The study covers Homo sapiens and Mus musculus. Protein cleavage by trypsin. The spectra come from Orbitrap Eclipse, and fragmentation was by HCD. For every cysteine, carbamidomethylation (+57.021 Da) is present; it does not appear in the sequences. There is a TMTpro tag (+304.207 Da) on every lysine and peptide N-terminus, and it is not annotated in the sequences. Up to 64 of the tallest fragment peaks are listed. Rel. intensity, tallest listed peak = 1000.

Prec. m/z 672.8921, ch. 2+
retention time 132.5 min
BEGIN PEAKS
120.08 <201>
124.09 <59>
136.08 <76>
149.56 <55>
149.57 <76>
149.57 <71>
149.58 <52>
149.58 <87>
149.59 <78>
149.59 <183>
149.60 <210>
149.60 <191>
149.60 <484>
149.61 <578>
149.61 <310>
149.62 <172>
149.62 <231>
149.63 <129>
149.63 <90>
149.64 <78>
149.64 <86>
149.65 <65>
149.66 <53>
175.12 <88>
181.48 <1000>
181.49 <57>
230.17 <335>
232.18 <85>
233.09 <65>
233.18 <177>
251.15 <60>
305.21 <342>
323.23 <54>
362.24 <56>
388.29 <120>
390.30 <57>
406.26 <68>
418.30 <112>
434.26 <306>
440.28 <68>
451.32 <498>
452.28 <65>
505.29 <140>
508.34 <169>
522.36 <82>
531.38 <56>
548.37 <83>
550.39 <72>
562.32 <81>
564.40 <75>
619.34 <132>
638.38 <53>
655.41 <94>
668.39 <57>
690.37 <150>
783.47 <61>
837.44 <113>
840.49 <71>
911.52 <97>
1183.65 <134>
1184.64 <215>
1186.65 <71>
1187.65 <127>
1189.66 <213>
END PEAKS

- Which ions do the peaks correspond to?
  451.32 y1+ +K; 508.34 y2+ +G; 655.41 y3+ +F; 783.47 y5+ +GA; 840.49 y6+ +G; 911.52 y7+ +A; 434.26 b1+ +E; 505.29 b2+ +A; 562.32 b3+ +G; 619.34 b4+ +G; 690.37 b5+ +A; 837.44 b6+ +F; 638.38 y3-NH3+; 406.26 a1+; 120.08 F immonium; 305.21 whole tag

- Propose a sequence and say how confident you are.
  1. EAGGAFGK (0.99)

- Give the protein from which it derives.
  ATPase inhibitor, mitochondrial (ATP5IF1, Q9UII2, Homo sapiens), residues 42 to 49; number of other genes with the same peptide: 1.

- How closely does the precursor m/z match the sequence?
  The expected m/z is 672.8920, making the error +0.1 ppm.

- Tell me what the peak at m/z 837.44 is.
  m/z 837.44 = b6+; the first 6 residues (EAGGAF), charge 1+.